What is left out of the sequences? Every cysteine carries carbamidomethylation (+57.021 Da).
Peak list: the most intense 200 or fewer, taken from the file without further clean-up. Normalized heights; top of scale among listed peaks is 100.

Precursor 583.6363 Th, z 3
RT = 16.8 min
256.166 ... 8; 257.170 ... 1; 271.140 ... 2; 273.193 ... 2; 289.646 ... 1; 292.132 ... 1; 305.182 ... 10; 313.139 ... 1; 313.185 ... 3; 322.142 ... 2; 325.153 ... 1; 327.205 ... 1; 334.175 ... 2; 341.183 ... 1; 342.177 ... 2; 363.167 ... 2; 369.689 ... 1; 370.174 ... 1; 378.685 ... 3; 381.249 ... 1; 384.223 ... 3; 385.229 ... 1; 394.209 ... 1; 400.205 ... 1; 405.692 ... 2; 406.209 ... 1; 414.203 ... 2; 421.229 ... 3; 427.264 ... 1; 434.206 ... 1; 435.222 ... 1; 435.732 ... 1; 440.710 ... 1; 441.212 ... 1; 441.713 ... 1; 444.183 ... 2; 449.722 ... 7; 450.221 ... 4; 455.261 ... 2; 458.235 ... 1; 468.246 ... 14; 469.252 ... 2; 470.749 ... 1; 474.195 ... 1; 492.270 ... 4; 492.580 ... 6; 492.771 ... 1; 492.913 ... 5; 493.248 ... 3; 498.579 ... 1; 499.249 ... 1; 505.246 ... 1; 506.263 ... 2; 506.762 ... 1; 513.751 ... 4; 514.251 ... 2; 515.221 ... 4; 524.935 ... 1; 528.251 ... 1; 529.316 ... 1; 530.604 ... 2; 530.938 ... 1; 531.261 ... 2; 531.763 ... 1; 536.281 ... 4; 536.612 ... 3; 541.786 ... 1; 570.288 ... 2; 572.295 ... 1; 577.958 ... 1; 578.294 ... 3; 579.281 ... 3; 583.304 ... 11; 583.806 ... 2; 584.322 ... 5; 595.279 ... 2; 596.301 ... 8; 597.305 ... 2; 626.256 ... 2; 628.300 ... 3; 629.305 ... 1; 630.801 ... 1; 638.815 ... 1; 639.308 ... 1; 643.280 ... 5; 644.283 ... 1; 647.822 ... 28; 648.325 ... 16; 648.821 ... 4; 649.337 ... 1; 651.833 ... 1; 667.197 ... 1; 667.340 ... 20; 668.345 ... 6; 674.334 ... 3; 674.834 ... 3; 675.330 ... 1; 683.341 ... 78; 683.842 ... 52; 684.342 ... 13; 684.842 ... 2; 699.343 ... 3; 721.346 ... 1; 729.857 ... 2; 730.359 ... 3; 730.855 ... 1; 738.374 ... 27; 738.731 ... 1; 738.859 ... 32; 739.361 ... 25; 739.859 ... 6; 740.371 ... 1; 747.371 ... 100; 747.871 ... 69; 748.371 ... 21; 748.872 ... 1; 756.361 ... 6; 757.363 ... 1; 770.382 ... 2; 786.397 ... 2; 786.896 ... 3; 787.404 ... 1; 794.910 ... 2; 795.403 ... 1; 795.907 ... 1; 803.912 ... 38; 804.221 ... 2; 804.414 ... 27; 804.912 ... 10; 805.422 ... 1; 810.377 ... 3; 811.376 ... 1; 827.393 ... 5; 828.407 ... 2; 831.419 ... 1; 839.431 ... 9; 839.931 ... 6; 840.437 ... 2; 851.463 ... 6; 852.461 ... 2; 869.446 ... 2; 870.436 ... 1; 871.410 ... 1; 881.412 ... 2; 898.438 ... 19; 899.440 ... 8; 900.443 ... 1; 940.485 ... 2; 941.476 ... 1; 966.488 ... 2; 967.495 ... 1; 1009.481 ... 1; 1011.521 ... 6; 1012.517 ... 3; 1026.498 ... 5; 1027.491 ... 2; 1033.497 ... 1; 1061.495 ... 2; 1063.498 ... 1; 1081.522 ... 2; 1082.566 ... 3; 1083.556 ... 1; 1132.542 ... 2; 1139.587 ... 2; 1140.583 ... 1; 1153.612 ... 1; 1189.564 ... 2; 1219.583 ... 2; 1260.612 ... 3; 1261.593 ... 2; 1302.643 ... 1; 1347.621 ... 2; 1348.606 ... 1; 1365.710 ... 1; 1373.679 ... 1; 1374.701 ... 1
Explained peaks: 305.182 is y3 +ASK, 468.246 is y4 +Y, 596.301 is y5 +Q, 667.340 is y6 +A, 334.175 is y6++, 738.374 is y7 +A, 369.689 is y7++, 851.463 is y8 +L, 966.488 is y9 +D, 1081.522 is y10 +D, 647.822 is y12++ +GR, 683.341 is y13++ +A, 747.371 is y14++ +Q, 498.579 is y14+++, 803.912 is y15++ +I, 536.281 is y15+++, 839.431 is y16++ +A, 256.166 is b3 +AAI, 384.223 is b4 +Q, 455.261 is b5 +A, 898.438 is b9, 449.722 is b9++, 1011.521 is b10 +L, 506.263 is b10++, 1082.566 is b11 +A, 541.786 is b11++, 578.294 is y5-H2O, 579.281 is y5-NH3, 289.646 is y5-H2O++, 721.346 is y7-NH3, 1063.498 is y10-H2O, 638.815 is y12-H2O++, 639.308 is y12-NH3++, 674.334 is y13-H2O++, 738.859 is y14-NH3++, 794.910 is y15-H2O++, 881.412 is b9-NH3, 441.212 is b9-NH3++, 427.264 is a5, 577.958 is p-NH3+++, 271.140 is internal AAQ, 292.132 is internal QY, 313.185 is internal AIQ, 322.142 is internal YAS, 363.167 is internal AQY, 434.206 is internal AAQY, 444.183 is internal GRDD, 257.170 is b3 13C, 385.229 is b4 13C, 441.713 is b9-NH3++ 13C, 450.221 is b9++ 13C, 469.252 is y4 13C, 506.762 is b10++ 13C, 536.612 is y15+++ 13C, 597.305 is y5 13C, 648.325 is y12++ 13C, 648.821 is y12++ 13C2, 668.345 is y6 13C, 674.834 is y13-H2O++ 13C, 675.330 is y13-H2O++ 13C2, 683.842 is y13++ 13C, 684.342 is y13++ 13C2, 684.842 is y13++ 13C3, 739.361 is y14-NH3++ 13C, 739.859 is y14-NH3++ 13C2, 747.871 is y14++ 13C, 748.371 is y14++ 13C2, 748.872 is y14++ 13C3, 804.414 is y15++ 13C, 804.912 is y15++ 13C2, 839.931 is y16++ 13C, 840.437 is y16++ 13C2, 852.461 is y8 13C, 899.440 is b9 13C, 900.443 is b9 13C2, 967.495 is y9 13C, 1012.517 is b10 13C
Call: AAIQAGRDDLAAQYASK (confidence 0.99)
Molecular formula: C74H121N23O26
Calculated mass: 1747.8853 Da
Explained intensity: 80%
Bonds covered: 13 of 16
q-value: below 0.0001
Source protein: PspA/IM30 family protein (MXAN_5703, Q1D0I2)
Protein positions: 75-91
Organism: Myxococcus xanthus
Measured neutral mass: 1747.887 Da

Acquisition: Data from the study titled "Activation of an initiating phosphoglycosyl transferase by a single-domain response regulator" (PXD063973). Species: Myxococcus xanthus DK 1622. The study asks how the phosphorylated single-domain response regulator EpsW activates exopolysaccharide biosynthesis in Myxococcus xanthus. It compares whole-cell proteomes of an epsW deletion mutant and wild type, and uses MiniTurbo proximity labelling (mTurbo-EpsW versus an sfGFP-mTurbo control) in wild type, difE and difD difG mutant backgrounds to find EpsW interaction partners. Sample conditions: strain: DK1622 background; material: cells. Digestion was done with trypsin. Instrument: Orbitrap Exploris 480; fragmentation: HCD.